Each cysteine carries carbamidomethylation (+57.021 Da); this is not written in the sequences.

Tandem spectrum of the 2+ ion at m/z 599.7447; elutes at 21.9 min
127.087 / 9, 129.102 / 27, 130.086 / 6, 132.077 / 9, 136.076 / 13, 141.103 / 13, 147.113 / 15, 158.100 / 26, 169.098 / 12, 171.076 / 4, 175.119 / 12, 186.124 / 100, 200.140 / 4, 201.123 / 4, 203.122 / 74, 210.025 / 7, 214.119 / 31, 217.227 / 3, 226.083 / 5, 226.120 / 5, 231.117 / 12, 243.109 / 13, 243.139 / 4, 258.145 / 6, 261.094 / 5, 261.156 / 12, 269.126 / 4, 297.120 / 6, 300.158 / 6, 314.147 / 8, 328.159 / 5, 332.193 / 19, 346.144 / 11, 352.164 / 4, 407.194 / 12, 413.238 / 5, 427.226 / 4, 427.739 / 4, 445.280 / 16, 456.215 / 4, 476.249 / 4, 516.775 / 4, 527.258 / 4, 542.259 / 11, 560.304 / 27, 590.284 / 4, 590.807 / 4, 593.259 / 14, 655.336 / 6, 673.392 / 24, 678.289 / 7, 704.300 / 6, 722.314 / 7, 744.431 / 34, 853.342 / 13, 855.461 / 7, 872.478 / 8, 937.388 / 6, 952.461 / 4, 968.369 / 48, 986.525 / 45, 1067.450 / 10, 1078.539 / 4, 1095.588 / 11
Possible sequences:
- MVDMEGEMEK | secure
Mods: none
Formula: C47H79N11O19S3
Calculated monoisotopic mass: 1197.4716 Da
Cleavages seen: 7 of 9
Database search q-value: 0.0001
Precursor neutral mass: 1197.475 Da
Matched peaks: y1-H2O at 129.102 | y1-NH3 at 130.086 | y1 at 147.113 | a2 at 203.122 | b2 at 231.117 | y2-H2O at 258.145 | b3 at 346.144 | y3 at 407.194 | y5 at 593.259 | y6-H2O at 704.300 | y6 at 722.314 | y7 at 853.342 | y8 at 968.369 | y9 at 1067.450
Another precursor seems to contribute: NVNQAIDIANK [z=2] - b2 at 214.119 | y2 at 261.156 | y3 at 332.193 | y4 at 445.280 | b5 at 527.258 | y5 at 560.304 | y6 at 673.392 | y7 at 744.431 | y9 at 986.525

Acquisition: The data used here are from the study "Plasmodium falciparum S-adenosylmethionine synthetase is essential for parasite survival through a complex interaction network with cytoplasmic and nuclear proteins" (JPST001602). Sample conditions: organism: Plasmodium falciparum; strain: NF54; extract: streptavidin pull-down of biotinylated proteins; method: nanoLC-MS/MS Orbitrap Exploris 480 DDA positive mode. Digestion enzyme: trypsin. The data were collected using HCD fragmentation.